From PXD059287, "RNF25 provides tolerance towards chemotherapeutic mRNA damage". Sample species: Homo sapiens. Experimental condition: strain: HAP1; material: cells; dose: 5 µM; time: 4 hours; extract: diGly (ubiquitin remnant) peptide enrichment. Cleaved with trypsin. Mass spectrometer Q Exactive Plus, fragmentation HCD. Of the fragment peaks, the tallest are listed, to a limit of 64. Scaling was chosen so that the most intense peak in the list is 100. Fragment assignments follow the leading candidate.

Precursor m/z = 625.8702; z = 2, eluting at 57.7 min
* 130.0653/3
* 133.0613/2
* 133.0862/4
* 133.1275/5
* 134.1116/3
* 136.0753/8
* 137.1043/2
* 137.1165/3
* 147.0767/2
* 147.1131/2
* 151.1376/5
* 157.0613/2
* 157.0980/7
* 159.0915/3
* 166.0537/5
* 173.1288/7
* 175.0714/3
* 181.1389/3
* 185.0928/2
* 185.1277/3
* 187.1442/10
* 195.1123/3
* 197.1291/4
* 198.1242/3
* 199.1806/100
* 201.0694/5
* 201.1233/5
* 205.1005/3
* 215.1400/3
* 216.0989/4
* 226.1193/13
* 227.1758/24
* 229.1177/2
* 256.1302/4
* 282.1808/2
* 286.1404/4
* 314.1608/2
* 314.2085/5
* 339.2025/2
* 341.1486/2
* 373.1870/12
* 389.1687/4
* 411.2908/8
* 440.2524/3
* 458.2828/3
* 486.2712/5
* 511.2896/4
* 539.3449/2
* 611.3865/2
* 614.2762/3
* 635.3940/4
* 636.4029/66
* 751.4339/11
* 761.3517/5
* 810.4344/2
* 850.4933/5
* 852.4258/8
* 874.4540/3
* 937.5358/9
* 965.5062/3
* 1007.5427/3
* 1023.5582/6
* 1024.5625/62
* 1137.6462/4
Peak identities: 199.1806 = a2, 636.4029 = y5, 1024.5625 = y9, 227.1758 = b2, 226.1193 = int(PQ), 373.1870 = int(PQF), 751.4339 = y6, 937.5358 = y8, 411.2908 = y3, 173.1288 = int(IS-CO), 201.1233 = int(IS), 486.2712 = int(PQFL), 133.1275 = y1-H2O, 850.4933 = y7, 314.2085 = b3, 151.1376 = y1, 1137.6462 = y10, 389.1687 = int(SSVD), 198.1242 = int(PQ-CO), 134.1116 = y1-NH3, 1007.5427 = y9-NH3, 175.0714 = int(SS), 147.0767 = int(SS-CO), 539.3449 = y4, 157.0613 = int(SS-H2O), 341.1486 = int(DPQ)
First choice: LISSVDPQFLK(+4)
Assignment confidence: 99%
Other possibilities: -
Theoretical neutral mass: 1249.7220 Da | Error: +3.1 ppm | From protein: Protein PBDC1 (PBDC1, Q9BVG4) | Organism: Homo sapiens